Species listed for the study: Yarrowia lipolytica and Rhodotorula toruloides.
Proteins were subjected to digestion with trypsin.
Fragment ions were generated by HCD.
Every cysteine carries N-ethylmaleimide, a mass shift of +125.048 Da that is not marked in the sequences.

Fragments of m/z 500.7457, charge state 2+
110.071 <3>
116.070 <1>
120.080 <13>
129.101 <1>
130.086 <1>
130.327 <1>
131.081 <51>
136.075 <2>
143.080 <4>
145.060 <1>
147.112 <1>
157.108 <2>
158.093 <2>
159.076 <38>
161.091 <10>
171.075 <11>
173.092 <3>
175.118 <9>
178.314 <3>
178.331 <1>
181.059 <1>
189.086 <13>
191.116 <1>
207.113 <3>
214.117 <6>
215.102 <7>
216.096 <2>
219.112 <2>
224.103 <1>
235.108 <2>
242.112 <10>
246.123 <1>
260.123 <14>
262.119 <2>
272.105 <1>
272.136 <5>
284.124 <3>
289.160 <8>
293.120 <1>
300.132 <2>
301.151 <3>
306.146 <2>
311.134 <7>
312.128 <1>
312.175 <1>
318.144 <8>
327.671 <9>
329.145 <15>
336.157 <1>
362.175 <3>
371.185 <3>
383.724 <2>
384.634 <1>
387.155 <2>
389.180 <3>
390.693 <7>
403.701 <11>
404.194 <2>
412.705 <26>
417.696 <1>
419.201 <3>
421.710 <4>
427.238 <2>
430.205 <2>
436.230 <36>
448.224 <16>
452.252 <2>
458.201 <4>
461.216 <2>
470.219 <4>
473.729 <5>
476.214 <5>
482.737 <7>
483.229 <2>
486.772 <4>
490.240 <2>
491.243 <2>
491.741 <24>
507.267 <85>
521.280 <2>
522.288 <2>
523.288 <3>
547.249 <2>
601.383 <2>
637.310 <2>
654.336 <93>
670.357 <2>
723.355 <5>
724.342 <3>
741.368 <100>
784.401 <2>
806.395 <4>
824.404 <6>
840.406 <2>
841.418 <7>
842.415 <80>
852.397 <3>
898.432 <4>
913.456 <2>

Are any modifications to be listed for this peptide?
No, there is none to report.

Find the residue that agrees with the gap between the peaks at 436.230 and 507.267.
Delta = 71.037; match: alanine (A) (residue mass 71.037).

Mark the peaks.
175.118 → y1 +R
289.160 → y2 +N
436.230 → y3 +F
507.267 → y4 +A
654.336 → y5 +F
327.671 → y5^2
741.368 → y6 +S
371.185 → y6^2
842.415 → y7 +T
421.710 → y7^2
913.456 → y8 +A
159.076 → b2 +SA
260.123 → b3 +T
157.108 → y1-18
158.093 → y1-17
272.136 → y2-17
419.201 → y3-17
490.240 → y4-17
637.310 → y5-17
723.355 → y6-18
724.342 → y6-17
824.404 → y7-18
412.705 → y7-18^2
448.224 → y8-18^2
242.112 → b3-18
329.145 → b4-18
476.214 → b5-18
547.249 → b6-18
131.081 → a2
491.741 → parent-18^2
161.091 → internal-TS-28
171.075 → internal-TS-18
173.092 → internal-AT
189.086 → internal-TS
191.116 → internal-FA-28
207.113 → internal-SF-28
219.112 → internal-FA
235.108 → internal-SF
262.119 → internal-FN
306.146 → internal-SFA
318.144 → internal-TSF-18
336.157 → internal-TSF
120.080 → immonium F

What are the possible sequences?
SATSFAFNR
Certainty: near certain, 99%

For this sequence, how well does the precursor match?
Expected m/z 500.7460; deviation -0.5 ppm.

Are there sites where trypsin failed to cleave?
Missed cleavages: none.